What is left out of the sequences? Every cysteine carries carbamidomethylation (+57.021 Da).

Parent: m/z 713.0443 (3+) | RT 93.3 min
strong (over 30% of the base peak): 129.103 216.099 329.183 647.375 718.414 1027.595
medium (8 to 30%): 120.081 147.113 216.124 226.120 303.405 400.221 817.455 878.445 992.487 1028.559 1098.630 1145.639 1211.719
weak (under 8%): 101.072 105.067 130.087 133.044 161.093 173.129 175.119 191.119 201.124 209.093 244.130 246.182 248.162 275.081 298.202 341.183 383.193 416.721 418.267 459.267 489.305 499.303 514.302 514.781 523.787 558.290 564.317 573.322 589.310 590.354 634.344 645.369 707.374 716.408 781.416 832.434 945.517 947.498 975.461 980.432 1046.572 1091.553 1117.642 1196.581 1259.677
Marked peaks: 147.113 is y1, 246.182 is y2, 418.267 is y4, 489.305 is y5, 590.354 is y6, 647.375 is y7, 718.414 is y8, 878.445 is y9, 992.487 is y10, 1091.553 is y11, 947.498 is y18(2+), 244.130 is b2, 832.434 is b7, 416.721 is b7(2+), 945.517 is b8, 1046.572 is b9, 523.787 is b9(2+), 1145.639 is b10, 573.322 is b10(2+), 1259.677 is b11, 129.103 is y1-18, 130.087 is y1-17, 201.124 is y4-17(2+), 975.461 is y10-17, 226.120 is b2-18, 216.099 is b4-17(2+), 1028.559 is b9-18, 514.781 is b9-18(2+), 564.317 is b10-18(2+), 1117.642 is a10, 707.374 is parent-17(3+), 275.081 is internal NC, 120.081 is imm. F, 133.044 is imm. C(cam)
Possible sequences: {"DKFGRLDLTVNCAGTATAVK": "very high, 99%"}
Modifications: only the fixed ones
Intensity explained: 53%
Bond coverage: 13 of 19

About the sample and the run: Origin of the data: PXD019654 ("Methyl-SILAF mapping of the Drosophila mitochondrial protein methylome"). The material is from Drosophila melanogaster. The protein sample was treated with trypsin for digestion. Fragmentation used: HCD.